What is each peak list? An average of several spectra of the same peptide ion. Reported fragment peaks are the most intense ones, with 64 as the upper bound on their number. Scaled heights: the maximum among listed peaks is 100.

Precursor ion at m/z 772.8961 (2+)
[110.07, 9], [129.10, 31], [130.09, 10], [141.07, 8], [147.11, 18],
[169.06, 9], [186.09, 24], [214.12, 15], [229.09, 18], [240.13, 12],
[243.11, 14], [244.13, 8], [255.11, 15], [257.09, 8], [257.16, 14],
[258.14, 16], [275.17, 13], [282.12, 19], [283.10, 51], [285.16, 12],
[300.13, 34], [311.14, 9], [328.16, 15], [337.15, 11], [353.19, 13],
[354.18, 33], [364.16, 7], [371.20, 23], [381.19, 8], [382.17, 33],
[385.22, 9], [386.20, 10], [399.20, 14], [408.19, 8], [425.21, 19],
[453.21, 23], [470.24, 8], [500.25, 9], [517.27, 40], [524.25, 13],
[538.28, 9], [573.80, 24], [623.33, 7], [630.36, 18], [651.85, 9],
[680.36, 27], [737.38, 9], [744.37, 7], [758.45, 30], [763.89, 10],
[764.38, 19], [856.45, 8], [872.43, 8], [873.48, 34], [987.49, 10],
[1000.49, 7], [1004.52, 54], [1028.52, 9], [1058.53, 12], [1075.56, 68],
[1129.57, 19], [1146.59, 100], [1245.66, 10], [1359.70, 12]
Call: ANGGVAAMDKINQQK [99%]
Formula: C63H109N21O22S; Bond coverage: 13 of 14; Stretches of unproven order: N12-Q13
Peak annotations: 129.10 y1-H2O; 130.09 y1-NH3; 147.11 y1; 169.06 b2-NH3; 186.09 b2; 214.12 internal GGV; 229.09 internal NGG; 243.11 b3; 244.13 internal DK; 257.16 y2-H2O; 258.14 y2-NH3; 275.17 y2; 282.12 b4-H2O; 283.10 b4-NH3; 285.16 internal GGVA; 300.13 b4; 328.16 internal NGGV; 371.20 a5; 381.19 b5-H2O; 382.17 b5-NH3; 385.22 y3-H2O; 386.20 y3-NH3; 399.20 b5; 453.21 b6-NH3; 470.24 b6; 500.25 y4-NH3; 517.27 y4; 524.25 b7-NH3; 538.28 y9++; 573.80 y10++; 623.33 y11++; 630.36 y5; 651.85 y12++; 680.36 y13++; 737.38 y14++; 758.45 y6; 763.89 precursor-H2O++; 764.38 precursor-NH3++; 856.45 y7-NH3; 873.48 y7; 987.49 y8-NH3; 1004.52 y8; 1028.52 b11; 1058.53 y9-NH3; 1075.56 y9; 1129.57 y10-NH3; 1146.59 y10; 1245.66 y11; 1359.70 y13

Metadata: Organism: Escherichia coli. Fragmented by HCD.